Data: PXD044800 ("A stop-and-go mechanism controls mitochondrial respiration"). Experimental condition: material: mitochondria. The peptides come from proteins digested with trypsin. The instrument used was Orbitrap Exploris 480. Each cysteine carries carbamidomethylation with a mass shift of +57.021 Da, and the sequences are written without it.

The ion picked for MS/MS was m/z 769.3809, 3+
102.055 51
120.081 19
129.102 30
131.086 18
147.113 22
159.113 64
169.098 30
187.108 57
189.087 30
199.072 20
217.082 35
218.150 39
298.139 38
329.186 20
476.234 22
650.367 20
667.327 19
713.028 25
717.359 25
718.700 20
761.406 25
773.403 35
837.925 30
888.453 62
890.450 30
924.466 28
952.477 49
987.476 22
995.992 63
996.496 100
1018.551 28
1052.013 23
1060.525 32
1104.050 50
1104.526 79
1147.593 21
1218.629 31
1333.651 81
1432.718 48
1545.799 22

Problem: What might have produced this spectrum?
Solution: {"VSESGATELVDAEKETALEEAK": "99%"}

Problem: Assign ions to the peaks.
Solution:
102.055 immonium E
129.102 y1-H2O
147.113 y1
159.113 a2
169.098 b2-H2O
187.108 b2
189.087 SE-CO internal
199.072 SE-H2O internal
217.082 SE internal
218.150 y2
298.139 b3-H2O
329.186 y3-H2O
476.234 y4
667.327 y12++
761.406 y7
773.403 y14++
837.925 y15++
888.453 y16++
890.450 y8
952.477 y18++
987.476 y19-NH3++
995.992 y19++
996.496 y19++ iso1
1018.551 y9
1052.013 y20-NH3++
1060.525 y20++
1104.050 y21++
1147.593 y10
1218.629 y11
1333.651 y12
1432.718 y13
1545.799 y14

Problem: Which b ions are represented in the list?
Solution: b2.

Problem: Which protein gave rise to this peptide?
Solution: Mitochondrial import inner membrane translocase subunit TIM54 (TIM54, P47045), residues 289 to 310.

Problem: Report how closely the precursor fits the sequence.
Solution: m/z (calc) = 769.3797; error = +1.6 ppm.

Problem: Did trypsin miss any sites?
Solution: 1, C-terminal to K14.